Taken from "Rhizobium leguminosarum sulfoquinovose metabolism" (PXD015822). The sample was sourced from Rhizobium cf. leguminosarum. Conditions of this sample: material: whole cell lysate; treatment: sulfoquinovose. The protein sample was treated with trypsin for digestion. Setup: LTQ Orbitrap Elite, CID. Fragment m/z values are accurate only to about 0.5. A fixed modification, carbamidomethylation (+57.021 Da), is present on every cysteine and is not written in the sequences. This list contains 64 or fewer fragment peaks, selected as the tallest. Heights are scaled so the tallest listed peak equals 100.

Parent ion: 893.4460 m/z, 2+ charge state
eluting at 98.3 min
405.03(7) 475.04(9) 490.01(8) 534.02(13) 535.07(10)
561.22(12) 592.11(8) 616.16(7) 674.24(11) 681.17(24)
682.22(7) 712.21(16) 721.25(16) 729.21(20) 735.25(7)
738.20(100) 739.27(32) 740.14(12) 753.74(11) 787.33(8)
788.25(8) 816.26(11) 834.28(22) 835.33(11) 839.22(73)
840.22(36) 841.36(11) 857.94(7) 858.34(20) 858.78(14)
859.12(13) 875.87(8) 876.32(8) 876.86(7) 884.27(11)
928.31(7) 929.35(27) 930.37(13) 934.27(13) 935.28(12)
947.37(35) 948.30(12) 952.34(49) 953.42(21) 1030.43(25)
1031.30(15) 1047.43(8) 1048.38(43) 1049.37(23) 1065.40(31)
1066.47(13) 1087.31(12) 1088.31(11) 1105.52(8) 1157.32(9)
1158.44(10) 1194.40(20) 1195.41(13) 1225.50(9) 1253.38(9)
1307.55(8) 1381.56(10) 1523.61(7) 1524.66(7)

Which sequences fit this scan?
YVTDLEILTGFETER (confidence 0.99)

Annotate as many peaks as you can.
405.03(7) [y3] 475.04(9) [?] 490.01(8) [?] 534.02(13) [y4] 535.07(10) [?]
561.22(12) [?] 592.11(8) [b5] 616.16(7) [?] 674.24(11) [?] 681.17(24) [y5]
682.22(7) [y5 iso1] 712.21(16) [y12++] 721.25(16) [b6] 729.21(20) [?] 735.25(7) [?]
738.20(100) [y6] 739.27(32) [y6 iso1] 740.14(12) [?] 753.74(11) [?] 787.33(8) [?]
788.25(8) [?] 816.26(11) [b7-H2O] 834.28(22) [b7] 835.33(11) [b7 iso1] 839.22(73) [y7]
840.22(36) [y7 iso1] 841.36(11) [?] 857.94(7) [?] 858.34(20) [?] 858.78(14) [?]
859.12(13) [?] 875.87(8) [?] 876.32(8) [?] 876.86(7) [?] 884.27(11) [prec-H2O++]
928.31(7) [?] 929.35(27) [b8-H2O] 930.37(13) [b8-H2O iso1] 934.27(13) [?] 935.28(12) [?]
947.37(35) [b8] 948.30(12) [b8 iso1] 952.34(49) [y8] 953.42(21) [y8 iso1] 1030.43(25) [b9-H2O]
1031.30(15) [b9-H2O iso1] 1047.43(8) [y9-H2O] 1048.38(43) [b9] 1049.37(23) [b9 iso1] 1065.40(31) [y9]
1066.47(13) [y9 iso1] 1087.31(12) [?] 1088.31(11) [?] 1105.52(8) [b10] 1157.32(9) [?]
1158.44(10) [?] 1194.40(20) [y10] 1195.41(13) [y10 iso1] 1225.50(9) [?] 1253.38(9) [?]
1307.55(8) [y11] 1381.56(10) [b12] 1523.61(7) [y13] 1524.66(7) [y13 iso1]